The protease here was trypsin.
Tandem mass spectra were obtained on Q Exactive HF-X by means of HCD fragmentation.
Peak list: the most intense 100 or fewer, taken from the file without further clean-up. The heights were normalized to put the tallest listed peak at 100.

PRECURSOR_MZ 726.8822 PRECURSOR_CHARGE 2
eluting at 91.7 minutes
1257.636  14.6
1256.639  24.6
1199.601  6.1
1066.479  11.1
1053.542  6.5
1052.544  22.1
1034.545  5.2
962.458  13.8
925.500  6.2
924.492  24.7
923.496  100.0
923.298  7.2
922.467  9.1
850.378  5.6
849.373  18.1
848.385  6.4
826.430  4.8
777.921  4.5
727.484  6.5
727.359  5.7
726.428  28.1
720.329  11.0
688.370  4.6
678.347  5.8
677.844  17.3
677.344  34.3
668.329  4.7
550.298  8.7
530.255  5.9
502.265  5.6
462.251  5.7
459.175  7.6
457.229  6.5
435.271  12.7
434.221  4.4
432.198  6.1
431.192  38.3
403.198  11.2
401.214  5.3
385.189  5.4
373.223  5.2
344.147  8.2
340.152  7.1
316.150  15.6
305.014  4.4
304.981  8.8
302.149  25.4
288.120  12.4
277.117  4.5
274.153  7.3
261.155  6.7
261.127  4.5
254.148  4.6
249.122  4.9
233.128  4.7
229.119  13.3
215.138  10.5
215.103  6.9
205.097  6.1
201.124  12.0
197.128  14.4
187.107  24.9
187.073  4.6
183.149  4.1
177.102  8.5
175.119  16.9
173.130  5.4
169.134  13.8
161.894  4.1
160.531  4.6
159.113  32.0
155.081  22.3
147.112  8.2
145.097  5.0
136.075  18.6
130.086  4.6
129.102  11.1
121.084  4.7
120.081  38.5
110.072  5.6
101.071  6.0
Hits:
#1 VPGFEPYLDFLR (confidence 0.99)
Modifications: none | Error: +3.4 ppm | Intensity explained: 60% | Bonds covered: 9 of 11 | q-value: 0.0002 | Measured neutral mass: 1451.750 Da
Explained peaks:
imm(F) 120.081
imm(F) isotope 121.084
imm(Y) 136.075
int(PG) 155.081
a2 169.134
y1 175.119
int(GF-CO) 177.102
b2 197.128
int(LD-CO) 201.124
int(GF) 205.097
int(LD) 229.119
int(FE-CO) 249.122
b3 254.148
int(FE) 277.117
int(PGF) 302.149
a4 373.223
b4 401.214
int(PGFE) 431.192
int(PGFE) isotope 432.198
y3 435.271
y7 2+ 462.251
a5 502.265
b5 530.255
y4 550.298
y11-H2O 2+ 668.329
y11 2+ 677.344
y11 2+ isotope 677.844
y11 2+ 2nd isotope 678.347
y6 826.430
y7 923.496
y7 isotope 924.492
y7 2nd isotope 925.500
y8-H2O 1034.545
y8 1052.544
y8 isotope 1053.542
y9 1199.601
y10 1256.639
y10 isotope 1257.636